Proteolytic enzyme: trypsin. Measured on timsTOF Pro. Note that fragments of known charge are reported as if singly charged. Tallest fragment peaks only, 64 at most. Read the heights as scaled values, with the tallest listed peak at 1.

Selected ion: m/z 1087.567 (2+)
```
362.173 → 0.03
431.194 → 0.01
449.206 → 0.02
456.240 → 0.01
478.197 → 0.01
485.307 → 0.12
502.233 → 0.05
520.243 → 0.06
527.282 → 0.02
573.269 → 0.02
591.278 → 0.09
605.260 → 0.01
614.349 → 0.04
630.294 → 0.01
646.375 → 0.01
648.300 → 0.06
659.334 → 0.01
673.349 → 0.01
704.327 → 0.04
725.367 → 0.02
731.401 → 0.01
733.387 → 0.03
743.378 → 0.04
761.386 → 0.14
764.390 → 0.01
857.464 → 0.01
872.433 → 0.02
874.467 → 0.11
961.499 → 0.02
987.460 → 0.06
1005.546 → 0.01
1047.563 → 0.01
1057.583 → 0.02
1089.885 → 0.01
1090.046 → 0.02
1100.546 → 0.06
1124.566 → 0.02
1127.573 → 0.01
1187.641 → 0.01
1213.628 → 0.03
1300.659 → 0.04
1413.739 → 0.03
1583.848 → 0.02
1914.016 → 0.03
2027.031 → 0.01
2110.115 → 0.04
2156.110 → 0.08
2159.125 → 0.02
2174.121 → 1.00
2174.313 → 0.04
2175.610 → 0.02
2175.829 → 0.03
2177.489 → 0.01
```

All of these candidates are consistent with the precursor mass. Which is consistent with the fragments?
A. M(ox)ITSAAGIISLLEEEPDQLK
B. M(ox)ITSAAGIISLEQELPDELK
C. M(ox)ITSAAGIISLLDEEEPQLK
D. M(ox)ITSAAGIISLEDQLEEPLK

Option: C; peptide: M(ox)ITSAAGIISLLDEEEPQLK.

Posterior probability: 99%
Annotation: 362.173 b(3), 431.194 b(4)-H2O, 449.206 b(4), 456.240 b(5)-CH4SO, 485.307 y(4), 502.233 b(5)-H2O, 520.243 b(5), 527.282 b(6)-CH4SO, 573.269 b(6)-H2O, 591.278 b(6), 614.349 y(5), 630.294 b(7)-H2O, 648.300 b(7), 733.387 a(8), 743.378 b(8)-H2O, 761.386 b(8), 872.433 y(7), 874.467 b(9), 961.499 b(10), 987.460 y(8), 1100.546 y(9), 1213.628 y(10), 1300.659 y(11), 1413.739 y(12), 1583.848 y(14), 1914.016 y(18), 2174.121 precursor